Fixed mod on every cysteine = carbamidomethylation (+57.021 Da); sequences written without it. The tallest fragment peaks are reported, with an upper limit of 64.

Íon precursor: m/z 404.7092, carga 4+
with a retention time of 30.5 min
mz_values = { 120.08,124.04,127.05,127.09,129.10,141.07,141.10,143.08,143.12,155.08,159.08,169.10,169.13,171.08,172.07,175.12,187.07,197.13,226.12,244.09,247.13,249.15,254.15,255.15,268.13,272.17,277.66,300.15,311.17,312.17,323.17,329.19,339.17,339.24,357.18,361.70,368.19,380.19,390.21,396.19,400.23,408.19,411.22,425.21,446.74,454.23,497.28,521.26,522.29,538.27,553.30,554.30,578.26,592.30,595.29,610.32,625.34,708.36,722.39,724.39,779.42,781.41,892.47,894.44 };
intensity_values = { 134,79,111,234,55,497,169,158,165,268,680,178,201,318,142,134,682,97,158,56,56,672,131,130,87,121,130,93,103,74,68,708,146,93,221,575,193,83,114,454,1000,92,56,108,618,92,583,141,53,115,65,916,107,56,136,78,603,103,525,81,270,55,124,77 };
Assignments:
127.09  internal GP-CO
141.10  internal PA-CO
143.08  internal P[Oxidation]G-CO
155.08  internal GP
159.08  a2
169.10  internal PA
169.13  internal PV-CO
171.08  internal P[Oxidation]G
172.07  internal GN
175.12  y1
187.07  b2
197.13  internal PV
226.12  internal GPA
249.15  y5++
254.15  internal GPV
255.15  y2-NH3
268.13  internal P[Oxidation]GP
272.17  y2
277.66  y6++
300.15  b3
311.17  internal GPVG
312.17  y3-NH3
323.17  internal PAGP
329.19  y3
339.17  b4-H2O
357.18  b4
361.70  y8++
368.19  internal PVGN
390.21  y9++
396.19  internal P[Oxidation]GPAG
400.23  y4
446.74  y10++
454.23  b5
497.28  y5
553.30  b6
554.30  y6
592.30  b7-H2O
610.32  b7
625.34  y7
722.39  y8
779.42  y9
892.47  y10
894.44  b10
Putative peptide: GELGPVGNP[Oxidation]GPAGPAGPR
Estimated confidence: 90%
Modified residues: oxidation on P9; Elemental formula: C69H110N22O23; Explained intensity: 84%; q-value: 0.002; From protein: Collagen alpha-2(I) chain (Col1a2, P02466); Protein positions: 271-288; Taxon: Rattus norvegicus

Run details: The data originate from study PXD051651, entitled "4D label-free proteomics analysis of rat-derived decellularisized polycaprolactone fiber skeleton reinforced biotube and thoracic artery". Taxonomy: Rattus norvegicus. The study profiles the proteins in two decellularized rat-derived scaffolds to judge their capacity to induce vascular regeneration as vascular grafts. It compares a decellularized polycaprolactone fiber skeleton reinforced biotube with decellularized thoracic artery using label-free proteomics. Recorded for this sample: material: decellularized polycaprolactone fiber reinforced biotube. Protease used: trypsin. Data were collected with HCD fragmentation on Orbitrap Fusion.